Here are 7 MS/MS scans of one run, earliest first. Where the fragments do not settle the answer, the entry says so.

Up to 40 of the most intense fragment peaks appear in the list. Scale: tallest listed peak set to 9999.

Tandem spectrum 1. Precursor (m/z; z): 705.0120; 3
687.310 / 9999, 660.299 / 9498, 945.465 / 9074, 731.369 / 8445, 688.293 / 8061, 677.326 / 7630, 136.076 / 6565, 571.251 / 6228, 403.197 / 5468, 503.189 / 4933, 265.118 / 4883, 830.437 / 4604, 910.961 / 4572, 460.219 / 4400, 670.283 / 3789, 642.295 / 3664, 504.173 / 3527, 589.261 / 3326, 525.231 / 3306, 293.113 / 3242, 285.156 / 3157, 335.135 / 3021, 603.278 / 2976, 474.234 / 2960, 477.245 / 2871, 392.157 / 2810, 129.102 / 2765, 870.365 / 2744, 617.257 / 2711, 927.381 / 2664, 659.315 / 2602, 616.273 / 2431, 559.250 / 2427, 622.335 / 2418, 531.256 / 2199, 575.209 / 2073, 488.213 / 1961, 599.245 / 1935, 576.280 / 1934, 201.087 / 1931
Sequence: YENGKYDIK(cam)DVGVDNAGAK, speculative, 35%
Assigned peaks:
m/z 731.369: y8
m/z 830.437: y9
m/z 945.465: y10
m/z 622.335: y12^2+
m/z 910.961: y17^2+
m/z 293.113: b2
m/z 870.365: b7
m/z 642.295: b10^2+
m/z 129.102: y1-H2O
m/z 265.118: a2
m/z 136.076: immonium Y

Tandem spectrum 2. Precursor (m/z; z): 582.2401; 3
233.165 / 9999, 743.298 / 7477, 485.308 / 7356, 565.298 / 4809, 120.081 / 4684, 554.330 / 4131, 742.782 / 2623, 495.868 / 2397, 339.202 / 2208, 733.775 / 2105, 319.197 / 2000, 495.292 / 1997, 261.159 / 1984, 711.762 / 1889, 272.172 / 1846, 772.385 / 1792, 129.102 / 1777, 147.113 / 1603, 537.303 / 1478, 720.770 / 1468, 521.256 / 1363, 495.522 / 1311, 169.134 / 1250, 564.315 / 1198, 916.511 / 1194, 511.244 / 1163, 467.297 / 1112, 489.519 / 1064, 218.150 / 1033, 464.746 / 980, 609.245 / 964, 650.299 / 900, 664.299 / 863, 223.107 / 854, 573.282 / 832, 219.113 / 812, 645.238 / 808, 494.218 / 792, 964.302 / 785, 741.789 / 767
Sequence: LFPVC(cam)HDSDESDTAK with an aluminium ion in place of three protons (+23.958 Da); the site is not settled, tentative, 40%
Assigned peaks:
m/z 147.113: y1
m/z 218.150: y2
m/z 319.197: y3
m/z 521.256: y5
m/z 650.299: y6
m/z 742.782: y13^2+
m/z 495.522: y13^3+
m/z 261.159: b2
m/z 129.102: y1-H2O
m/z 733.775: y13-H2O^2+
m/z 233.165: a2
m/z 494.218: PVC(cam)H internal
m/z 120.081: immonium F

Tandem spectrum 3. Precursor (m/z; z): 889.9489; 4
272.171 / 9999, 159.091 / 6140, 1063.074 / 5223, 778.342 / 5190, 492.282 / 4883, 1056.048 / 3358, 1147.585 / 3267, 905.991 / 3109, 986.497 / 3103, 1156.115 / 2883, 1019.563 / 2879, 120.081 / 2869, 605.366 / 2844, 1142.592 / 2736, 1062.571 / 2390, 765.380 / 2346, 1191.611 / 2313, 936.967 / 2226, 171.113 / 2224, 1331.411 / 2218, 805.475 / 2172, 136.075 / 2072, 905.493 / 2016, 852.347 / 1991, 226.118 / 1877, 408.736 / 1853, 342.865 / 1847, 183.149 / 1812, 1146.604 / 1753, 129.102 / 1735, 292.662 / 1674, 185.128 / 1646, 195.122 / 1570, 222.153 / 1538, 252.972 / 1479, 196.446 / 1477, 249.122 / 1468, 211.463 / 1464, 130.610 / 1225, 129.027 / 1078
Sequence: GETAM(ox)TINGPWAWSNIDTSK(ac)VNYGVTVLPTFK at M+1, tentative, 55% / GETAM(ox)TIN(deam)GPWAWSNIDTSK(ac)VNYGVTVLPTFK, speculative, 10%
Either deamidation, or the instrument picked a heavier isotope.
Assigned peaks, taking the likeliest candidate:
m/z 492.282: y4
m/z 605.366: y5
m/z 805.475: y7
m/z 905.991: y16^2+
m/z 1019.563: y18^2+
m/z 1063.074: y19^2+
m/z 1156.115: y20^2+
m/z 1191.611: y21^2+
m/z 129.102: y1-H2O
m/z 1147.585: y20-NH3^2+
m/z 120.081: immonium F
m/z 136.075: immonium Y
m/z 159.091: immonium W

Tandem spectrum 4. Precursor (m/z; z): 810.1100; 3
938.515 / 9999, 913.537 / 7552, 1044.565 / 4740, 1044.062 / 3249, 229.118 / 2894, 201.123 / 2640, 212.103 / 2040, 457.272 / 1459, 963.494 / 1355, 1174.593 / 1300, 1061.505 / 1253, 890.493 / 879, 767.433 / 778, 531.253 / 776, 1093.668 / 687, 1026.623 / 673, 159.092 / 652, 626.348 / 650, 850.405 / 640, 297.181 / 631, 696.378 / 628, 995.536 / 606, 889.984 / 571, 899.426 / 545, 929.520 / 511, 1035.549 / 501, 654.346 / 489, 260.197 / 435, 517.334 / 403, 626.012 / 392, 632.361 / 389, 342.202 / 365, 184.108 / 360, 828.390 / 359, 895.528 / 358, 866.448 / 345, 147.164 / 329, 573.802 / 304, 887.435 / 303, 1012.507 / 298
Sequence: DLLPNPPKTWE(-h2o)EIPALDKELK, speculative, 30% / DLLPNPPKTWEE(-h2o)IPALDKELK, speculative, 30% / DLLPNPPKT(-h2o)WEEIPALDKELK, speculative, 25%
Same sequence; the site is what is uncertain.
Assigned peaks, taking the likeliest candidate:
m/z 260.197: y2
m/z 517.334: y4
m/z 632.361: y5
m/z 913.537: y8
m/z 457.272: y8^2+
m/z 1026.623: y9
m/z 889.984: y15^2+
m/z 938.515: y16^2+
m/z 995.536: y17^2+
m/z 1044.062: y18^2+
m/z 696.378: y18^3+
m/z 229.118: b2
m/z 342.202: b3
m/z 895.528: y8-H2O
m/z 1035.549: y18-NH3^2+
m/z 201.123: a2
m/z 184.108: PN-CO internal
m/z 212.103: PN internal
m/z 654.346: PALDKE internal
m/z 159.092: immonium W
m/z 890.493: y15^2+ M+1
m/z 1044.565: y18^2+ M+1

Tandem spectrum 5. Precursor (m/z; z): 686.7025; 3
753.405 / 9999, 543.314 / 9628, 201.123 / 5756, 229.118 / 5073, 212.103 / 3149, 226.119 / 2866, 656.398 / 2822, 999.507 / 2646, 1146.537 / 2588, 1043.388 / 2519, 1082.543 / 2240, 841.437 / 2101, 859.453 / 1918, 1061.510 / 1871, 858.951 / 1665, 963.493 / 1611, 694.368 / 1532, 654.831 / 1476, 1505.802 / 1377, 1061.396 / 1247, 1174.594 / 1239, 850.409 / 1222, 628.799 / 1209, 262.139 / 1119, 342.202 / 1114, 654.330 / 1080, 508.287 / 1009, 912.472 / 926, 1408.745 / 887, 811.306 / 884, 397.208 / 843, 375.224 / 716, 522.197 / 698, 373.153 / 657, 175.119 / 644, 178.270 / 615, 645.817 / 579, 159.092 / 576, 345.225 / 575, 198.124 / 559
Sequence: DLLPNPPKTWEE(-h2o)IPALDK, tentative, 40% / DLLPNPPKTWE(-h2o)EIPALDK, tentative, 40%
Same sequence; the site is what is uncertain.
Assigned peaks, taking the likeliest candidate:
m/z 262.139: y2
m/z 375.224: y3
m/z 543.314: y5
m/z 656.398: y6
m/z 1082.543: y9
m/z 1408.745: y12
m/z 1505.802: y13
m/z 753.405: y13^2+
m/z 858.951: y15^2+
m/z 229.118: b2
m/z 342.202: b3
m/z 201.123: a2
m/z 212.103: PN internal
m/z 397.208: PALD internal
m/z 159.092: immonium W
m/z 859.453: y15^2+ M+1

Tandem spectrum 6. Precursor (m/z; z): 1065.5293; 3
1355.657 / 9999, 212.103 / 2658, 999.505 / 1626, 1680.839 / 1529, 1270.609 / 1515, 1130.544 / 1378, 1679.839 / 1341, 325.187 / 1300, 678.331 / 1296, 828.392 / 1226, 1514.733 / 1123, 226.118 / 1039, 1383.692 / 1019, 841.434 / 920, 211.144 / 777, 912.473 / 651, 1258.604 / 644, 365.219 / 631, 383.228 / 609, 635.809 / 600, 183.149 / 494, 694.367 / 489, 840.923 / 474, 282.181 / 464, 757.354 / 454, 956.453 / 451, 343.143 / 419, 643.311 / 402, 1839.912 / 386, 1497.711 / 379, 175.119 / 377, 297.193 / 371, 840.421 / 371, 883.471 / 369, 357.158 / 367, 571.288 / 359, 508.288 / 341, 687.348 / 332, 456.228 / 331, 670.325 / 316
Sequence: (ac)-GKSALM(ox)FNLQEPYFTWPLIAADGGYAFK at M+1, speculative, 25% / GK(ac)SALM(ox)FNLQEPYFTWPLIAADGGYAFK at M+1, speculative, 10%
Same sequence; the site is what is uncertain.
Assigned peaks, taking the likeliest candidate:
m/z 365.219: y3
m/z 757.354: y7
m/z 828.392: y8
m/z 1130.544: b10-H2O

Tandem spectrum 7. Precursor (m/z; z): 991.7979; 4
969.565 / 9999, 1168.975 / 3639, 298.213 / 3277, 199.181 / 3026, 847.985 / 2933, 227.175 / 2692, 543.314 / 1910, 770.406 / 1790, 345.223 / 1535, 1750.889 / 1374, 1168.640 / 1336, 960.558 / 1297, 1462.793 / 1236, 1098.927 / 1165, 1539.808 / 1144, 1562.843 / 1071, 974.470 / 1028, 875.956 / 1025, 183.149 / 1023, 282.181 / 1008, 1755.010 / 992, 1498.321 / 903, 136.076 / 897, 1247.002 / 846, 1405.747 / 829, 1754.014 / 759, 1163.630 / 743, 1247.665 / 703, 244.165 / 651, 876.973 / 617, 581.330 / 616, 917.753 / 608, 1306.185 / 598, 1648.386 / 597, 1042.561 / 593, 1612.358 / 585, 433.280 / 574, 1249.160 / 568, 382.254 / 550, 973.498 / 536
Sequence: LIAYPIAVEALSLIYNKDLLPNPPKTW(ox)EEIPALDK, speculative, 25% / LIAYPIAVEALSLIYNKDLLPNP(ox)PKTWEEIPALDK, speculative, 5% / LIAYPIAVEALSLIYNKDLLPNPP(ox)KTWEEIPALDK, speculative, 5%
Same sequence; the site is what is uncertain.
Assigned peaks, taking the likeliest candidate:
m/z 543.314: y5
m/z 1539.808: y13
m/z 770.406: y13^2+
m/z 1750.889: y15
m/z 875.956: y15^2+
m/z 1249.160: y21^2+
m/z 1405.747: y24^2+
m/z 1168.640: y31^3+
m/z 227.175: b2
m/z 298.213: b3
m/z 199.181: a2
m/z 282.181: PIA internal
m/z 581.330: PIAVEA internal
m/z 136.076: immonium Y
m/z 1168.975: y31^3+ M+1

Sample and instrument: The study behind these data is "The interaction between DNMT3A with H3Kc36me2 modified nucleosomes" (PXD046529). Species sampled: Homo sapiens. Sample conditions: material: recombinant DNMT3A1 (1-427) in complex with H3Kc36me2 nucleosomes; treatment: EDC/sulfo-NHS cross-linking; extract: gel bands above DNMT3A1 1-427, tryptic digest. The proteins had been digested by trypsin. Source instrument: Orbitrap Fusion Lumos.